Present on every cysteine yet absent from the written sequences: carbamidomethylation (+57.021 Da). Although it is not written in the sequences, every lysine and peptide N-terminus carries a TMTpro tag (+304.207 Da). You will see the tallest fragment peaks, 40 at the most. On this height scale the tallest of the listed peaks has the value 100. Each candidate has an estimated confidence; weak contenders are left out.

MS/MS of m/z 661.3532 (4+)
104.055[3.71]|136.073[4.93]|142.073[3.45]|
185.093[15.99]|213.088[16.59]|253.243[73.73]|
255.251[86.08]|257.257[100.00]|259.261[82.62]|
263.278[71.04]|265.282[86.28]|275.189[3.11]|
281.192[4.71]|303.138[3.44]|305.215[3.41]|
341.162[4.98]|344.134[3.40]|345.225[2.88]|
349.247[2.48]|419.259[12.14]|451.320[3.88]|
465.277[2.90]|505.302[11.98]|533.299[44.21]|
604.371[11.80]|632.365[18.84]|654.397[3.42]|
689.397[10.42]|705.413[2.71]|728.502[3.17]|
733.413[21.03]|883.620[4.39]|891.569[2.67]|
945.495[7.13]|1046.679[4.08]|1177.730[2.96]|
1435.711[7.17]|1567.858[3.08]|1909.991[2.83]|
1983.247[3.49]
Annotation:
M immonium: 104.055
Y immonium: 136.073
tag ion: 305.215
b1+: 419.259
y1+: 451.320
a2+: 505.302
b2+: 533.299
a3+: 604.371
b3+: 632.365
b4+: 733.413
y2+: 883.620
b6+: 945.495
y3+: 1046.679
y4+: 1177.730
y10+: 1909.991
Candidates:
1. NNVTPDMMEEMYKK | very high, 99%
Formula: C96[13C]21H191N21[15N]6O34S3
Calculated monoisotopic mass: 2641.3736 Da
Error: +3.8 ppm
Explained intensity: 21%
Bond coverage: 9 of 13
Measured neutral mass: 2641.384 Da
Order not shown by the fragments: P5-D6, M7-E10

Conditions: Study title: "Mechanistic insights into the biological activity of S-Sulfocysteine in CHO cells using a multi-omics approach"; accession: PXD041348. The biological material was derived from Cricetulus griseus. Experimental condition: run type: fraction series; strain: CHO-K1 GS; material: cells; extract: tryptic peptides, high pH reversed-phase fraction; fraction: fraction 3. The proteins underwent trypsin digestion. MS used: timsTOF Pro.